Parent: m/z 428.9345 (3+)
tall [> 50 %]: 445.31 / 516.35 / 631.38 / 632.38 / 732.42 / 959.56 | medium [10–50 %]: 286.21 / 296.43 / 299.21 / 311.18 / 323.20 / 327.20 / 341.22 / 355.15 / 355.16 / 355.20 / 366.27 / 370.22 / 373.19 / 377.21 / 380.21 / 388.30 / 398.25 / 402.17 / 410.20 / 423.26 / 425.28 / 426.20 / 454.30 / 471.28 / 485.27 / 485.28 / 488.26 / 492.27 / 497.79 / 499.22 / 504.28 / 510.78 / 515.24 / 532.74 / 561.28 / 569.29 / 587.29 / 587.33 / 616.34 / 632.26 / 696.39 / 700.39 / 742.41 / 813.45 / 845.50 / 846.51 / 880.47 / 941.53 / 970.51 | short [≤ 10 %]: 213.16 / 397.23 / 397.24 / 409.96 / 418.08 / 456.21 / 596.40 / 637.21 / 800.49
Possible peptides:
1. VLINLTDAK[Carbamidomethyl]IK (prob. 55%)
2. VLINLTDAKIK[Carbamidomethyl] (prob. 15%)
3. other (prob. 30%)
Too few site-determining ions to place the modification firmly.
Identified fragments (top candidate): 445.31 is y3, 959.56 is y8, 631.38 is y5, 732.42 is y6, 516.35 is y4, 341.22 is int LIN, 941.53 is y8-H2O, 845.50 is y7, 454.30 is int LINL, 471.28 is y8-H2O++, 423.26 is y7++, 485.27 is int DAK[Carbamidomethyl]I, 213.16 is b2

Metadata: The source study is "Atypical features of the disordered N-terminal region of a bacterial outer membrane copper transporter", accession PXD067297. Sample species: Caulobacter vibrioides NA1000. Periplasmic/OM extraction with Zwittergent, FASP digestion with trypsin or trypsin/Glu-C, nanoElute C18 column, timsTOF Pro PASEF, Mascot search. Sample conditions: strain: NA1000; medium: PYE. The digesting enzyme was trypsin. The instrument in this experiment was timsTOF Pro.